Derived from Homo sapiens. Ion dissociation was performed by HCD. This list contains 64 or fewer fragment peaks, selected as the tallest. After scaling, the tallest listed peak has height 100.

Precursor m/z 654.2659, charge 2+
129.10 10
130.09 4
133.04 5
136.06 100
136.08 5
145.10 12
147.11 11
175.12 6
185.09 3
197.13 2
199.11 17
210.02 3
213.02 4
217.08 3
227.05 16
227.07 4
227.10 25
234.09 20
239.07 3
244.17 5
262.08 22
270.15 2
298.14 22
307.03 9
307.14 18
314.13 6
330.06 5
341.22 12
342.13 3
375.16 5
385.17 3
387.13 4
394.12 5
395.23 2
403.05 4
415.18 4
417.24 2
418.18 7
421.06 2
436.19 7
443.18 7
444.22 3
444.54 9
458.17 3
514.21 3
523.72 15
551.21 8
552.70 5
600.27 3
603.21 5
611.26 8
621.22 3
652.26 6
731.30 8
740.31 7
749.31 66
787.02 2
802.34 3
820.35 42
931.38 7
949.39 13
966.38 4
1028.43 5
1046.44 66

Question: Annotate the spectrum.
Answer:
m/z 129.10: y1-H2O
m/z 130.09: y1-NH3
m/z 133.04: immonium C(cam)
m/z 147.11: y1
m/z 199.11: int(PT)
m/z 217.08: int(TD)
m/z 227.10: int(PE)
m/z 234.09: a2
m/z 262.08: b2
m/z 270.15: int(APT)
m/z 298.14: int(PEA)
m/z 307.14: y2
m/z 314.13: int(PTD)
m/z 375.16: y6(2+)
m/z 385.17: int(APTD)
m/z 387.13: int(C[Carbamidomethyl]PE)
m/z 418.18: y3-H2O
m/z 436.19: y3
m/z 443.18: int(PTDE)
m/z 458.17: int(C[Carbamidomethyl]PEA)
m/z 523.72: y9(2+)
m/z 551.21: y4
m/z 603.21: int(PTDEC[Carbamidomethyl])
m/z 611.26: int(PEAPTD)
m/z 652.26: y5
m/z 731.30: y6-H2O
m/z 749.31: y6
m/z 802.34: y7-H2O
m/z 820.35: y7
m/z 931.38: y8-H2O
m/z 949.39: y8
m/z 1028.43: y9-H2O
m/z 1046.44: y9

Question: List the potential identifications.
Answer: TC[Carbamidomethyl]PEAPTDEC[Carbamidomethyl]K
P(correct): 99%

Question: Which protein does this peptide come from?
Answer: Serotransferrin (TF, P02787), residues 349 to 359.

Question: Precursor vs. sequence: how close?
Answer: m/z (calc) = 654.2658; error = +0.2 ppm.